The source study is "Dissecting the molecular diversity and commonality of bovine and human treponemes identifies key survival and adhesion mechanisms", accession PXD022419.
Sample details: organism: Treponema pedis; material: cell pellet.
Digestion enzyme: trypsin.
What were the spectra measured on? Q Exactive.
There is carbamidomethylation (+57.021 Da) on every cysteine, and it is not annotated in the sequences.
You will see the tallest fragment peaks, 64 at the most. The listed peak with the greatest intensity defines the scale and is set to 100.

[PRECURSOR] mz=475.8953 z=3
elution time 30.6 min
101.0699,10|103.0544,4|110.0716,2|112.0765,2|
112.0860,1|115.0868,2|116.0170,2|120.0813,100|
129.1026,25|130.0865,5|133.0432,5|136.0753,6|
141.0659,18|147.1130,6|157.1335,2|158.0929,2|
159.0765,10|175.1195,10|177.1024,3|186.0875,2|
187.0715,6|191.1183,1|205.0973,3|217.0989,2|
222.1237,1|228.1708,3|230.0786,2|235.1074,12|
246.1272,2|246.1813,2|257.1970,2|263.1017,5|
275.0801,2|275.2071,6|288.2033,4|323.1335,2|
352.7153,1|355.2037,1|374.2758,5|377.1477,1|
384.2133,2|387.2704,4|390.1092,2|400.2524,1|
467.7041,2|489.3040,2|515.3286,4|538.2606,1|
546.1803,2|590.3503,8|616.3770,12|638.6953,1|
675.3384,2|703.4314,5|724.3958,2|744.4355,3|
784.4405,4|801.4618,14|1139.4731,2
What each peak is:
  147.1130 y1 +K
  275.2071 y2 +K
  374.2758 y3 +V
  489.3040 y4 +D
  590.3503 y5 +T
  703.4314 y6 +I
  187.0715 b2 +AD
  129.1026 y1-H2O
  130.0865 y1-NH3
  257.1970 y2-H2O
  538.2606 y9-NH3++
  546.1803 b5-NH3
  159.0765 a2
  228.1708 int(VK)
  230.0786 int(DN)
  235.1074 int(DF-CO)
  263.1017 int(DF)
  275.0801 int(NC)
  377.1477 int(FDN)
  390.1092 int(DNC)
  120.0813 imm F
  133.0432 imm C(cam)
Plausible peptides:
  ADFDNCITDVKK: very strong, 99%
Modified residues: only the fixed ones
Calculated mass: 1424.6606 Da
Precursor mass error: +2.4 ppm
Bonds covered: 7 of 11
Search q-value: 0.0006
Source protein: Elongation factor G (TPE_1984, S6A120)
Observed mass: 1424.664 Da
Order not shown by the fragments: A1-D2, F3-C6
Likely co-fragmented peptide: FGQTQVLR [z=2] - y1 175.1195, b2 205.0973, y2 288.2033, y3 387.2704, y4 515.3286, y5 616.3770, y6 744.4355, y7 801.4618